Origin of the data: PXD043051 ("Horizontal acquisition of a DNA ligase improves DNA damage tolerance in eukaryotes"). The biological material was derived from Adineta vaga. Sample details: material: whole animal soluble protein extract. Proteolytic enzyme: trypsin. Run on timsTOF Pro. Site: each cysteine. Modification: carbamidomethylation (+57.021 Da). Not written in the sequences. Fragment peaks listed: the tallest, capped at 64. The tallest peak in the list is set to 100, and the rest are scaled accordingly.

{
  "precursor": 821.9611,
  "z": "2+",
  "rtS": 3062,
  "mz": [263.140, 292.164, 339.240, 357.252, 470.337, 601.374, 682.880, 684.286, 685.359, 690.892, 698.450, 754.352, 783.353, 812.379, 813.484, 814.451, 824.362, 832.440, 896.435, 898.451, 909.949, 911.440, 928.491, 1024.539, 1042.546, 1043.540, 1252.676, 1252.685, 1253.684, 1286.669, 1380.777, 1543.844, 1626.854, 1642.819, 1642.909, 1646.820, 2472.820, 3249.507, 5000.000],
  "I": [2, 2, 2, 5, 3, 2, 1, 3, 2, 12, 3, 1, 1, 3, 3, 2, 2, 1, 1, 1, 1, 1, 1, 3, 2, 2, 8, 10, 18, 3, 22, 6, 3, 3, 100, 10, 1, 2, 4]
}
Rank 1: VYKPLNDDEVLPLK
Match probability: 99%
Modified residues: none
Formula: C76H123N17O23
Calculated mass: 1641.8978 Da
Error: +6.0 ppm
Bond coverage: 7 of 13
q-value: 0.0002
Residues the ladder does not order: P4-L5, N6-D8, E9-V10, P12-K14
Peak assignments:
  263.140 b(2)
  339.240 y(3)-H2O
  357.252 y(3)
  470.337 y(4)
  601.374 b(5)
  684.286 internal PLNDDE
  690.892 y(12)²⁺
  698.450 y(6)
  1024.539 y(9)-H2O
  1042.546 y(9)
  1043.540 y(9) iso1
  1252.676 y(11)
  1286.669 b(11)
  1380.777 y(12)
  1543.844 y(13)
  1642.909 p